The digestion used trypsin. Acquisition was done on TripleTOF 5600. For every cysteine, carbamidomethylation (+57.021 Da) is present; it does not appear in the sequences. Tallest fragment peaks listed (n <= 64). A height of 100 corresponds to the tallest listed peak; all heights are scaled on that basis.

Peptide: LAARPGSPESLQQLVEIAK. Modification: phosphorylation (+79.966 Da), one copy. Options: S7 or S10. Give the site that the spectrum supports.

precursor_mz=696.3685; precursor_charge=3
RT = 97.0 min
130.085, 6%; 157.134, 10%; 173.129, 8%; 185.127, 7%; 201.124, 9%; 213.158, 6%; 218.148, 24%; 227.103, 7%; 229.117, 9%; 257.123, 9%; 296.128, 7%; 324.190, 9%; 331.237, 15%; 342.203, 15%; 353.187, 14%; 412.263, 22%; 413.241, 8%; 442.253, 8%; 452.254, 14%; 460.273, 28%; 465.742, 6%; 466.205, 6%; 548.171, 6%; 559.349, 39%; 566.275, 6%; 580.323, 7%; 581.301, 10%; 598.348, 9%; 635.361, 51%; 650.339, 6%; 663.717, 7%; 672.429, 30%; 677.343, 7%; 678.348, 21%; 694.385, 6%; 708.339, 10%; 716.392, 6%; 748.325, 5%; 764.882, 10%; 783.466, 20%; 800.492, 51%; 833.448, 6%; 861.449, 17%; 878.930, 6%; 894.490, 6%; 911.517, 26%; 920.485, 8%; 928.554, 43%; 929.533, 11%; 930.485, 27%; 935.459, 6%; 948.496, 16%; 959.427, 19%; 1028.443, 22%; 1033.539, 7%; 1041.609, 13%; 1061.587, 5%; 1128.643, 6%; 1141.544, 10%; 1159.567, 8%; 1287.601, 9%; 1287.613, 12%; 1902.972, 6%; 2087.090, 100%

When tested against b9 at 959.427 and y10 at 1128.643, the placement at S7 holds and the placement at S10 does not. Site assignment: S7 (LAARPGS[+79.9663]PESLQQLVEIAK).

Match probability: 98%
Interpreted peaks:
218.148  y2
331.237  y3
460.273  y4
559.349  y5
672.429  y6
800.492  y7
928.554  y8
1128.643  y10
1902.972  y17
185.127  b2
412.263  b4
959.427  b9
1159.567  b11
1287.613  b12
708.339  b13^2
764.882  b14^2
878.930  b16^2
935.459  b17^2
130.085  y1-NH3
201.124  y2-NH3
783.466  y7-NH3
911.517  y8-NH3
635.361  b7-H3PO4
861.449  b9-H3PO4
948.496  b10-H3PO4
1028.443  b10-H2O
1061.587  b11-H3PO4
1141.544  b11-H2O
157.134  a2
663.717  parent-H3PO4^3
2087.090  parent
213.158  internal LV
227.103  internal PE
229.117  internal VE
257.123  internal QQ
324.190  internal LVE-H2O
342.203  internal LVE
413.241  internal VEIA